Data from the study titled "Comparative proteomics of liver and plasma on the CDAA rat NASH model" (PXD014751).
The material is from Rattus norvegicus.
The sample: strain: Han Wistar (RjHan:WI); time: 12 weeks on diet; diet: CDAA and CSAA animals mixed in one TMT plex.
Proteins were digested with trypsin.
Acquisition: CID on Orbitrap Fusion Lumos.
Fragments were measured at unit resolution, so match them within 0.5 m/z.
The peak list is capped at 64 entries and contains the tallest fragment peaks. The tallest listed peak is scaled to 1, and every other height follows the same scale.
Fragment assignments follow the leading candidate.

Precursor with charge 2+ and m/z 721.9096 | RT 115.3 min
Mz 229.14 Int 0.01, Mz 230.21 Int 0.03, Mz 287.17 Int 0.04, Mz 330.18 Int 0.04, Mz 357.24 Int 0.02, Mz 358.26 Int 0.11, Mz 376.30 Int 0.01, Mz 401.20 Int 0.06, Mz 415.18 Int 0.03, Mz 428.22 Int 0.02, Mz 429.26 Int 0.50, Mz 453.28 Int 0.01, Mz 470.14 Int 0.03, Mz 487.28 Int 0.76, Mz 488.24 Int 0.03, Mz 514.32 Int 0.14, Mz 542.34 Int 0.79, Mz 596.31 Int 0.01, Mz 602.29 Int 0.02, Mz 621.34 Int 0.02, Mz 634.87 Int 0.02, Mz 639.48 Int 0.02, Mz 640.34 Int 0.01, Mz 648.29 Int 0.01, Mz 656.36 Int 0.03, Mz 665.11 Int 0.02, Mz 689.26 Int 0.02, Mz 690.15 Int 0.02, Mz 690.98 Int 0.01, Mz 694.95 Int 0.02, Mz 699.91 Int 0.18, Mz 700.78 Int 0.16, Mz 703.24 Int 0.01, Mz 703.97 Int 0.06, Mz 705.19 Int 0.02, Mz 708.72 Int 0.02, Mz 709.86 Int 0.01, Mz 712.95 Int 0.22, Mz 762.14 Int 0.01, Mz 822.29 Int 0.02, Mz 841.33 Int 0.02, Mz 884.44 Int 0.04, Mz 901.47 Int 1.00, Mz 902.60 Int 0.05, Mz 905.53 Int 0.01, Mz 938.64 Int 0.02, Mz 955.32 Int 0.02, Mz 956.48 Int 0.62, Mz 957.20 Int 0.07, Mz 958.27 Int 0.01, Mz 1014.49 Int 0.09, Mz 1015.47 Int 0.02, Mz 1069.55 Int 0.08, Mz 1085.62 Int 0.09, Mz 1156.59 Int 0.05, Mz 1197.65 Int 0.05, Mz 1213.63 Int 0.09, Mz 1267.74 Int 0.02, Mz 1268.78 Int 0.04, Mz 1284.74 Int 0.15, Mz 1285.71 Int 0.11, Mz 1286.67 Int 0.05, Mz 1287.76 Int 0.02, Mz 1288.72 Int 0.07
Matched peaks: 287.17 is b1, 330.18 is a2, 358.26 is b2, 401.20 is a3, 429.26 is b3, 487.28 is y4, 488.24 is y4 isotope, 514.32 is a4, 542.34 is b4, 602.29 is y5, 639.48 is b5, 712.95 is p-H2O++, 884.44 is y8-NH3, 901.47 is y8, 902.60 is y8 isotope, 938.64 is b8-H2O, 956.48 is b8, 1014.49 is y9, 1015.47 is y9 isotope, 1069.55 is b9, 1085.62 is y10, 1156.59 is y11, 1197.65 is b10, 1268.78 is b11
Matches:
- (+229.16)-GAAIPTTDLQAR (99%)
Precursor error: -3.1 ppm
Intensity explained: 76%